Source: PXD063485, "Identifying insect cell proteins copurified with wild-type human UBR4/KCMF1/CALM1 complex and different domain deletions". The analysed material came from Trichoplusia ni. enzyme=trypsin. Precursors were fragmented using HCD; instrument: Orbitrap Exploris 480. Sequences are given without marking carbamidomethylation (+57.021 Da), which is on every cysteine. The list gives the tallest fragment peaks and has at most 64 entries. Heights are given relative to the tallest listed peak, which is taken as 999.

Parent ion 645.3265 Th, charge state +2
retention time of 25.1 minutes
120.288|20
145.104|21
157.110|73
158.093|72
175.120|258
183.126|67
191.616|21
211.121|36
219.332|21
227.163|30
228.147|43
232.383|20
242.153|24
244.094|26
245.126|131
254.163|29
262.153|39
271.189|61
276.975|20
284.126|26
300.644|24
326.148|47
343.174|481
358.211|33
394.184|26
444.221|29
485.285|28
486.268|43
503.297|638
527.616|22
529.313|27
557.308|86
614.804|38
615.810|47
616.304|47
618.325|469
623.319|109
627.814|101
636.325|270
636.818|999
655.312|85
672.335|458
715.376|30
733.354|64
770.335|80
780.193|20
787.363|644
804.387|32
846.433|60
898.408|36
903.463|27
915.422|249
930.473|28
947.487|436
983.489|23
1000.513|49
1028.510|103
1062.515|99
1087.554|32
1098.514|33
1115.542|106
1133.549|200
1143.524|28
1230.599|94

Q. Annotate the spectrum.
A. 175.12 y1 +R, 262.15 y2 +S, 503.30 y4 +QL, 618.33 y5 +D, 733.35 y6 +D, 846.43 y7 +L, 947.49 y8 +T, 1062.52 y9 +D, 1133.55 y10 +A, 228.15 b2 +RA, 343.17 b3 +D, 444.22 b4 +T, 557.31 b5 +L, 672.34 b6 +D, 787.36 b7 +D, 394.18 b7 2+, 915.42 b8 +Q, 1028.51 b9 +L, 1115.54 b10 +S, 157.11 y1-H2O, 158.09 y1-NH3, 245.13 y2-NH3, 358.21 y3-NH3, 485.29 y4-H2O, 486.27 y4-NH3, 211.12 b2-NH3, 326.15 b3-NH3, 655.31 b6-NH3, 770.34 b7-NH3, 1098.51 b10-NH3, 529.31 a5, 1000.51 a9, 636.33 precursor-H2O 2+, 636.82 precursor-NH3 2+, 242.15 internal-QL, 244.09 internal-DQ

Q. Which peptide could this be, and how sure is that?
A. RADTLDDQLSR
Confidence in the match: 99%

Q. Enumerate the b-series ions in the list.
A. b2, b3, b4, b5, b6, b7, b8, b9 and b10.